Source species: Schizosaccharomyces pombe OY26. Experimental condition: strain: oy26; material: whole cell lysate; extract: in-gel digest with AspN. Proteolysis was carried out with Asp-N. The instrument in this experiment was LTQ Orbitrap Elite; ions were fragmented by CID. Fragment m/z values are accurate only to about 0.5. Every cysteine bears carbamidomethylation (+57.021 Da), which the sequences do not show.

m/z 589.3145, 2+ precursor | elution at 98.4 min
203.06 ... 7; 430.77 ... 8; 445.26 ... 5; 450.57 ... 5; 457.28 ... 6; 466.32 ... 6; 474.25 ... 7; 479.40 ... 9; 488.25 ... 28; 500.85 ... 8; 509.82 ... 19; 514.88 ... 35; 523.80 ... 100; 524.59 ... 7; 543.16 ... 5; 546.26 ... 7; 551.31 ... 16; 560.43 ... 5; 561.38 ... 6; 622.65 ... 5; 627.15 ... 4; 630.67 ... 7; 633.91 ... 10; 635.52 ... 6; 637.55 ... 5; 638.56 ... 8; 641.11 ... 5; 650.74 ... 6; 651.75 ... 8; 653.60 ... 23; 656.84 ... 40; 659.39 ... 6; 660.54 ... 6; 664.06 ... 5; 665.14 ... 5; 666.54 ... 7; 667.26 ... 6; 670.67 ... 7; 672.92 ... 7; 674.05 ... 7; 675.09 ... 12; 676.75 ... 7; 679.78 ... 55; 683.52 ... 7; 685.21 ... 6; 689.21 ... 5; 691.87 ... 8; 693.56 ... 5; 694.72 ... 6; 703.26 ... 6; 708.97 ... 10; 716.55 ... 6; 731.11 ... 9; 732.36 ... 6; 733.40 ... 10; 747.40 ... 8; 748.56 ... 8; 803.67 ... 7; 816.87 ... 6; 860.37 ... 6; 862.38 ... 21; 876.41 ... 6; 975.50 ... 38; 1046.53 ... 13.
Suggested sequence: DSVQRFELAL
Match confidence: confident
Modifications: none
Formula: C52H84N14O17
Cleavages seen: 4 of 9
Protein: Probable coatomer subunit beta' (sec27, O42937)
Residues: 640-649
Stretches of unproven order: D1-V3, Q4-F6, L8-A9
Peak annotations: 445.26 = y4; 479.40 = y8-H2O++ or b8-H2O++; 488.25 = y8++ or b8++; 514.88 = b9-H2O++; 523.80 = b9++; 733.40 = b6; 862.38 = b7; 876.41 = y7; 975.50 = y8 or b8; 1046.53 = b9